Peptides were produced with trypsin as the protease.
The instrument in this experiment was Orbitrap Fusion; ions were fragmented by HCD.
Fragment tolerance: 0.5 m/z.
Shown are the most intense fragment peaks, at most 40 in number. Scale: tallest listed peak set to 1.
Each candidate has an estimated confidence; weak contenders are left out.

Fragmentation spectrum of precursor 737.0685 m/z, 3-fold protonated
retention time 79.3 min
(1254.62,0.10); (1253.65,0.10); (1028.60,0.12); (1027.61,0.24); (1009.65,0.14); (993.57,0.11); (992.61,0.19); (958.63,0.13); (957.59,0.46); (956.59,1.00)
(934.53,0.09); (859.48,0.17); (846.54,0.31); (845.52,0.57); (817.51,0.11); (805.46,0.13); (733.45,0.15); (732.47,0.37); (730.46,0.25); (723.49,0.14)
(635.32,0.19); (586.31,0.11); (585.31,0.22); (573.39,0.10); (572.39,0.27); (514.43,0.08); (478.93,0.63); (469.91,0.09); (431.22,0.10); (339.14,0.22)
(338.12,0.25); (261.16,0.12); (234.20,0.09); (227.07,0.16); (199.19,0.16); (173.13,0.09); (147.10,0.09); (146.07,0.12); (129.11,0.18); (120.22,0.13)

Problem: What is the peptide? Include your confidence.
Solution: KEDLVFIFW(+3.99)APESAPLKSK
Assignment confidence: 90%

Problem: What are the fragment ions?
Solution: 120.22 F immonium | 129.11 y1-H2O | 147.10 y1 | 234.20 y2 | 469.91 y9-H2O^2 | 478.93 y9^2 | 514.43 y10^2 | 572.39 y5 | 573.39 y5 13C | 585.31 b5 | 730.46 y7 | 732.47 b6 | 733.45 b6 13C | 817.51 a7 | 845.52 b7 | 846.54 b7 13C | 859.48 y8 | 956.59 y9 | 957.59 y9 13C | 992.61 b8 | 993.57 b8 13C | 1027.61 y10 | 1028.60 y10 13C | 1253.65 b10 | 1254.62 b10 13C

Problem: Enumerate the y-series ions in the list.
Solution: y1, y2, y5, y7, y8, y9 and y10.

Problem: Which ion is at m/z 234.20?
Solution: At m/z 234.20 the ion is y2, which denotes the last 2 residues (SK), charge 1+.

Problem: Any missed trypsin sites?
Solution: The missed-cleavage count is 2, with no cut after K1 and K17.

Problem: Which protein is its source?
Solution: Cofilin-1 (CFL1, P23528), residues 96 to 114; it is shared, with other genes numbering 1.